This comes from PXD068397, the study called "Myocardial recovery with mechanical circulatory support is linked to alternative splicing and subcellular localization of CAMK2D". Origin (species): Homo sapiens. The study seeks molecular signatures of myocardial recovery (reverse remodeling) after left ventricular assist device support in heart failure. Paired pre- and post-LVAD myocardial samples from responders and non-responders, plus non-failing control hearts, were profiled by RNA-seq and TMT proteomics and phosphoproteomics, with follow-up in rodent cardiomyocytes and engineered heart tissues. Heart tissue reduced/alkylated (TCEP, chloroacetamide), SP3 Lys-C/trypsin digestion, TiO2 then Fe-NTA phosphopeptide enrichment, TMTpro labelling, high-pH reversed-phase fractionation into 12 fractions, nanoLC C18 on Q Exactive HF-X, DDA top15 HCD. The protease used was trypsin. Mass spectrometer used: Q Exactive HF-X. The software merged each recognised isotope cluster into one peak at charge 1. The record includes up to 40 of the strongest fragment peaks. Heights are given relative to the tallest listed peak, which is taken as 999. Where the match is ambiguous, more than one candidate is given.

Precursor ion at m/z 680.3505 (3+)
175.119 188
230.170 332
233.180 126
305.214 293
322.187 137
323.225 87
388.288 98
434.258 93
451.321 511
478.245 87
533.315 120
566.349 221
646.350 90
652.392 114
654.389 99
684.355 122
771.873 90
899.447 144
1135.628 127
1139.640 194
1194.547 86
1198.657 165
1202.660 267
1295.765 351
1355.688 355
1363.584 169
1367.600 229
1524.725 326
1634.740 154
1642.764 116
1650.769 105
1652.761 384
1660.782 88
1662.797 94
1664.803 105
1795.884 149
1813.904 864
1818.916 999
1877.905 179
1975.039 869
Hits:
1. (tmtpro)-TYDRDNSGM(ox)IDK(tmtpro) [strong, 90%]
Formula: C73[13C]14H141N19[15N]4O30S; Mass error: +0.5 ppm; Cleavages seen: 4 of 11; Protein: Programmed cell death protein 6 (PDCD6, O75340); Residues: 101-112; Precursor neutral mass: 2038.030 Da
Explained peaks: 305.214 -> intact tag, 451.321 -> y1, 478.245 -> b5^2+, 566.349 -> y2, 684.355 -> b3, 1355.688 -> y9, 1524.725 -> b11-64